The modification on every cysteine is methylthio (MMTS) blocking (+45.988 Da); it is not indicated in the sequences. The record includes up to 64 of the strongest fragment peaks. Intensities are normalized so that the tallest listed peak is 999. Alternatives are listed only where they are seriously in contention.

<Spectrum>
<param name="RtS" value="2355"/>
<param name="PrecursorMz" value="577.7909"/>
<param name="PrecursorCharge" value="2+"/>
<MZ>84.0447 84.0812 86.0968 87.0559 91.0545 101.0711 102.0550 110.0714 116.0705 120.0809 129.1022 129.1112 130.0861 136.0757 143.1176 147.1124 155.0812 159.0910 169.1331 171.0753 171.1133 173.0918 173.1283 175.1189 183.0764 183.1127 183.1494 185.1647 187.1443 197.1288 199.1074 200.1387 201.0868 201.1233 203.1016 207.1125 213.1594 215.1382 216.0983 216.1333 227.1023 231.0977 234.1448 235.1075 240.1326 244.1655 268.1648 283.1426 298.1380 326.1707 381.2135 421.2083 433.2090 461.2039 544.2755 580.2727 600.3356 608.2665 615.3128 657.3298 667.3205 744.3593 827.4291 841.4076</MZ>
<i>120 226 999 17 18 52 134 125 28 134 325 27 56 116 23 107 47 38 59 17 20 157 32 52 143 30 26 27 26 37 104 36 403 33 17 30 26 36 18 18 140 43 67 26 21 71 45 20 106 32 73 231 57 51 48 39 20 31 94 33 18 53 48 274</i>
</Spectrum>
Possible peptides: {"EAIPEAYFSK": "almost certain"}
Formula: C54H79N11O17 | Monoisotopic mass: 1153.5655 Da | Error: +1.5 ppm | Intensity explained: 76% | Protein: Phenoloxidase subunit 1-like (LOC103506840, A0A3Q0IMZ9) | Species: Diaphorina citri | Observed mass: 1153.567 Da
Matched peaks: y1 (147.1124) | y2 (234.1448) | y3 (381.2135) | y4 (544.2755) | y5 (615.3128) | y6 (744.3593) | y7 (841.4076) | y7^2+ (421.2083) | b2 (201.0868) | y1-H2O (129.1022) | y1-NH3 (130.0861) | y2-H2O (216.1333) | b2-H2O (183.0764) | a1 (102.0550) | a2 (173.0918) | internal PE-CO (199.1074) | internal AY-CO (207.1125) | internal PE (227.1023) | internal AY (235.1075) | internal PEA (298.1380) | internal PEAY (461.2039) | internal PEAYF (608.2665) | E-H2O immonium (84.0447) | K-NH3 immonium (84.0812) | L/I immonium (86.0968) | F immonium (120.0809) | Y immonium (136.0757)

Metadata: The sample was prepared from Diaphorina citri. The study compares protein profiles of blue and non-blue (gray and yellow) color morphs of the Asian citrus psyllid, which differ in flight capacity and in how efficiently they transmit the Huanglongbing-associated bacterium. It also asks how infection with that bacterium changes the abundance of immunity-related proteins in each morph. For digestion, trypsin was used. Spectra were acquired on Q Exactive.